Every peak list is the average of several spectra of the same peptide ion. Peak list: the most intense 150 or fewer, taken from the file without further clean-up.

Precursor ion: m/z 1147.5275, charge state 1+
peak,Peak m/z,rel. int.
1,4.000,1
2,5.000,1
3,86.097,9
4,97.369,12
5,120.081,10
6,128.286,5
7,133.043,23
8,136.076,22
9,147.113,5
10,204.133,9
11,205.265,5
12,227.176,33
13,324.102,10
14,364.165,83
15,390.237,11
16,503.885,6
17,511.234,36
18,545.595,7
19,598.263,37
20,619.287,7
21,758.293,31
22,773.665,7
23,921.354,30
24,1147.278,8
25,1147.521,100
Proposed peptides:
1. LLYC[Carbamidomethyl]SFC[Carbamidomethyl]GK, probability 0.99
PTMs: carbamidomethylation on C4 and carbamidomethylation on C7 | Molecular formula: C51H78N12O14S2 | Theoretical neutral mass: 1146.5202 Da | Share of listed intensity explained: 90% | Organism: Escherichia coli
Annotation: [(86.097, "imm(L/I)"), (120.081, "imm(F)"), (133.043, "imm(C(cam))"), (136.076, "imm(Y)"), (147.113, "y1"), (204.133, "y2"), (227.176, "b2"), (324.102, "int YC[Carbamidomethyl]"), (364.165, "y3"), (390.237, "b3"), (511.234, "y4"), (598.263, "y5"), (619.287, "b5-H2O"), (758.293, "y6"), (921.354, "y7"), (1147.521, "p")]

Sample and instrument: This one is from Escherichia coli. Method used for fragmentation: HCD.